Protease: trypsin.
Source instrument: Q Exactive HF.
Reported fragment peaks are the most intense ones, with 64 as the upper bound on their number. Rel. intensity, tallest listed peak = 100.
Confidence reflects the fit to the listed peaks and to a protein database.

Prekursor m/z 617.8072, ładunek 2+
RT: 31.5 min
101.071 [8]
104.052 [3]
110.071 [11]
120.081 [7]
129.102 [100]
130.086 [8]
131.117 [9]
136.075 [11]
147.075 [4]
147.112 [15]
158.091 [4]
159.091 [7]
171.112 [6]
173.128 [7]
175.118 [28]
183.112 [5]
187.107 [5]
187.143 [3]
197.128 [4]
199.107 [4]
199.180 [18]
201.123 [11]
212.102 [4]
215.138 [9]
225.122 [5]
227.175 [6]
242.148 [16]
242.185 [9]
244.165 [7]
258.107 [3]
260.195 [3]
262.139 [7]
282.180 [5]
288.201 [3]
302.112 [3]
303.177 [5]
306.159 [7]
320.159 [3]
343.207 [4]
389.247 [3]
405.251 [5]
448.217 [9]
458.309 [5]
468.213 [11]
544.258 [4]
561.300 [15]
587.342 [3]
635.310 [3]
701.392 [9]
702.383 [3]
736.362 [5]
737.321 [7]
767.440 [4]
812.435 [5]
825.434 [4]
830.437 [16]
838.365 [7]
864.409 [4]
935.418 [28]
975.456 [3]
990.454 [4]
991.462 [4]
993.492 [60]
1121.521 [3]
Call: LQEQTMDTLR - 90%
Mods: none
Precursor error: -2.0 ppm
Order not fixed by the main ion series: M6-D7
Identified fragments: 101.071 -> Imm-Q, 104.052 -> Imm-M, 158.091 -> y1-NH3, 175.118 -> y1, 225.122 -> b2-NH3, 242.148 -> b2, 288.201 -> y2, 389.247 -> y3, 635.310 -> y5, 736.362 -> y6, 864.409 -> y7, 975.456 -> y8-H2O, 1121.521 -> y9